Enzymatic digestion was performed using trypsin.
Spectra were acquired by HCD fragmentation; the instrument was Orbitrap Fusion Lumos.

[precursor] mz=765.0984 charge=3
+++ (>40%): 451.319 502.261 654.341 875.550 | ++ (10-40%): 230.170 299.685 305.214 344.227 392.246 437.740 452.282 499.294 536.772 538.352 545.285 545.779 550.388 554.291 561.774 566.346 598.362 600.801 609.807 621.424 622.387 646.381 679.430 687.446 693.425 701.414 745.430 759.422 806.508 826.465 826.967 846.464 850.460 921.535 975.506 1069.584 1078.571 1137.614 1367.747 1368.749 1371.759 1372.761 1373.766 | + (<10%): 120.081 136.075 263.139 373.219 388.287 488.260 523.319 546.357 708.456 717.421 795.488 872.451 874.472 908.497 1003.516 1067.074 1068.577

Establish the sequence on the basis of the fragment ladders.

Precursor m/z 765.0984 at 3+ works out to 2292.273 Da neutral mass.

y ladder as read from the C-terminus, with water plus a proton (19.018) as the base:
y1 451.319: +432.301 = K(+304.21)
y2 550.388: +99.069 = V
y3 687.446: +137.058 = H
From the last y ion to the intact peptide (MH+): 1605.83 = a gap (residues unknown)

Start at 1.007 (a proton) and follow the b series from the N-terminus:
b1 452.282: +451.275 = F with the terminal +304.21
b2 523.319: +71.037 = A
b3 622.387: +99.068 = V
b4 693.425: +71.038 = A
b5 806.508: +113.083 = L/I
b6 921.535: +115.027 = D
b8 1137.614: +216.079 = a gap, perhaps D + T, or E + S

The complement of y 687.446 lies 469.23 from b 1137.614: a gap (residues unknown)

These singly charged ions give only part of the sequence: [TMTpro]-FAVALD<216.079><469.23>HVK[TMTpro]. L stands for leucine or isoleucine, which have the same mass.

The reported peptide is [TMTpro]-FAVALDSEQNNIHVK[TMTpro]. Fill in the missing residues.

SE accounts for the 216.079 gap (calc. 216.075).
QNNI accounts for the 469.23 gap (calc. 469.228).
Calculated mass 2292.272 Da; observed 2292.273 Da.

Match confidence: firm
Assignments: 120.08 [Imm-F], 305.21 [tag ion], 344.23 [y3++], 451.32 [y1], 452.28 [b1], 523.32 [b2], 550.39 [y2], 622.39 [b3], 687.45 [y3], 693.43 [b4], 759.42 [precursor-NH3+++], 806.51 [b5], 872.45 [b13++], 921.54 [b6], 1137.61 [b8]